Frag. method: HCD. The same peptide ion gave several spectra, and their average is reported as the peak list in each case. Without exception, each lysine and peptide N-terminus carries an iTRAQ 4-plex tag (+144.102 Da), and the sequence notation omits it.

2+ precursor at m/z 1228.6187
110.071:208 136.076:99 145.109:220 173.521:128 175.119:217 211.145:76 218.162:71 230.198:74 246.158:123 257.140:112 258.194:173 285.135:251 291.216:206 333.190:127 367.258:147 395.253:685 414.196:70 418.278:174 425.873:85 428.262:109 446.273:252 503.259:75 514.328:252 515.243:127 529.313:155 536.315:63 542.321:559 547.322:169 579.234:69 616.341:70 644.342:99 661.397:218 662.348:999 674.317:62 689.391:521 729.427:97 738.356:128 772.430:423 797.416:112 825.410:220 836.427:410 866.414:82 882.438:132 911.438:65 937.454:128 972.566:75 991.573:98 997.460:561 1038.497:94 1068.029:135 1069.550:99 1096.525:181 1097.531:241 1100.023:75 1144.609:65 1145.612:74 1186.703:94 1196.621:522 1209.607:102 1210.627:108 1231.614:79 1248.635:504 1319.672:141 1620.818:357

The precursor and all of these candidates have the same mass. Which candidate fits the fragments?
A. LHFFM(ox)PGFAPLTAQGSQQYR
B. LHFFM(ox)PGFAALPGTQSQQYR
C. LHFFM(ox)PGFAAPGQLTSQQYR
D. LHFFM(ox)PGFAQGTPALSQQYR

Final answer: A, LHFFM(ox)PGFAPLTAQGSQQYR.

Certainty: 0.99
Peaks accounted for: b2 (395.253) | b3 (542.321) | parent-CH4SO^2 (1196.621) | b4 (689.391) | y11 (1248.635) | b5-CH4SO (772.430) | b5 (836.427) | y15 (1620.818) | a3 (514.328) | internal HF (285.135) | tag ion (145.109) | a4 (661.397) | y1 (175.119) | imm(H) (110.071) | b1 (258.194) | a2 (367.258) | y12 (1319.672) | y19-CH4SO^2 (1068.029) | y8 (937.454) | y6 (738.356) | internal HF-CO (257.140) | imm(Y) (136.076) | y9 (1038.497) | y7 (866.414) | y11-NH3 (1231.614) | internal PL (211.145) | y19^2 (1100.023) | a1 (230.198) | b9-CH4SO M+1 (1145.612) | internal HFFM(ox) (579.234) | b9-CH4SO (1144.609)